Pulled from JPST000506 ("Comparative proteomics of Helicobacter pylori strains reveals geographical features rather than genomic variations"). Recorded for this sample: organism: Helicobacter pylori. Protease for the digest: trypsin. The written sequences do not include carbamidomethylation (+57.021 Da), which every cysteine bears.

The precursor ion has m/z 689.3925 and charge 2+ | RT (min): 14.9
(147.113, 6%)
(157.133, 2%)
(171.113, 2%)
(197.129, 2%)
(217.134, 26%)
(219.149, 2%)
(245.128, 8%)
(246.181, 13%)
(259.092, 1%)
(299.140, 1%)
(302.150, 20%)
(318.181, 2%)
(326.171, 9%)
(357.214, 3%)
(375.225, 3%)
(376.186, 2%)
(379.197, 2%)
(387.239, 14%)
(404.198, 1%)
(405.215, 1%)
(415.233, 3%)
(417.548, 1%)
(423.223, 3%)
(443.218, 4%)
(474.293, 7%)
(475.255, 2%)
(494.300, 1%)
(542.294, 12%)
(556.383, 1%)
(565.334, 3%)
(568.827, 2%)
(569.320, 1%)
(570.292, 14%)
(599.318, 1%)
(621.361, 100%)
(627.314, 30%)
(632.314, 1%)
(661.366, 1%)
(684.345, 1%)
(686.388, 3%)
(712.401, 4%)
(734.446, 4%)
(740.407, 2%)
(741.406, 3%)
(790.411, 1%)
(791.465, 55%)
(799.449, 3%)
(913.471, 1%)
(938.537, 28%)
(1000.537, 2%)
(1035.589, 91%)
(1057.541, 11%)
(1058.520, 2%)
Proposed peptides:
* QITPFGIFVEVK | 0.99
Molecular formula: C67H104N14O17 | Theoretical neutral mass: 1376.7704 Da | Precursor error: +0.0 ppm | Backbone bonds with an ion: 10 of 11
Matched peaks: 147.113 y1; 171.113 internal GI; 217.134 internal PF-CO; 245.128 internal PF; 246.181 y2; 302.150 internal PFG; 318.181 internal FGI; 326.171 b3-NH3; 357.214 y3-H2O; 375.225 y3; 376.186 internal FVE; 415.233 internal PFGI; 423.223 b4-NH3; 474.293 y4; 475.255 internal FVEV; 568.827 y10²⁺; 570.292 b5-NH3; 621.361 y5; 627.314 b6-NH3; 734.446 y6; 791.465 y7; 938.537 y8; 1035.589 y9
Looks chimeric with: IAEELQYYGSNSFASFIK, charge 3, m/z 689.68; its peaks: 443.218 b4; 494.300 y4; 565.334 y5; 712.401 y6